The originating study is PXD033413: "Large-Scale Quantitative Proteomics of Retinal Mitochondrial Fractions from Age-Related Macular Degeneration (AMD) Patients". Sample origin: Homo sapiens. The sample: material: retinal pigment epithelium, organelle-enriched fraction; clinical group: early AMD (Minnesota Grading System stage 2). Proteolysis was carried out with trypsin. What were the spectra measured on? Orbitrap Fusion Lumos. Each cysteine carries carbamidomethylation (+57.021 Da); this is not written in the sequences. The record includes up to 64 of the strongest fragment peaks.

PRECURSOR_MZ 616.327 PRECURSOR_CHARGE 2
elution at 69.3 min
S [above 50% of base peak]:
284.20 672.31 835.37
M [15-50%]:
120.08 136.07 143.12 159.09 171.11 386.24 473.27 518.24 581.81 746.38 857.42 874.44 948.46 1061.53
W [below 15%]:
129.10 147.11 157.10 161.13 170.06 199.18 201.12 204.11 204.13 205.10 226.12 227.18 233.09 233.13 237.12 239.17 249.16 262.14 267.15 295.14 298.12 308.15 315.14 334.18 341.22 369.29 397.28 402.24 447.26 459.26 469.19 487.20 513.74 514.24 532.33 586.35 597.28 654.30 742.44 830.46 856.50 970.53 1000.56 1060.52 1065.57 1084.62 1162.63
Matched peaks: 129.10 = y1-H2O+ | 136.07 = imm(Y) | 143.12 = a2+ | 147.11 = y1+ | 171.11 = b2+ | 199.18 = int(IL-CO) | 204.13 = y2+ | 227.18 = int(IL) | 284.20 = b3+ | 308.15 = y6++ | 334.18 = int(LYG) | 369.29 = a4+ | 397.28 = b4+ | 447.26 = int(LLYG) | 469.19 = int(PPGCG) | 518.24 = y5+ | 672.31 = y7+ | 835.37 = y8+ | 948.46 = y9+ | 1061.53 = y10+
ID: GILLYGPPGCGK, almost certain, 99%
Molecular formula: C56H90N14O15S; Cleavages seen: 8 of 11; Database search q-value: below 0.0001; Organism: Homo sapiens; Measured neutral mass: 1230.639 Da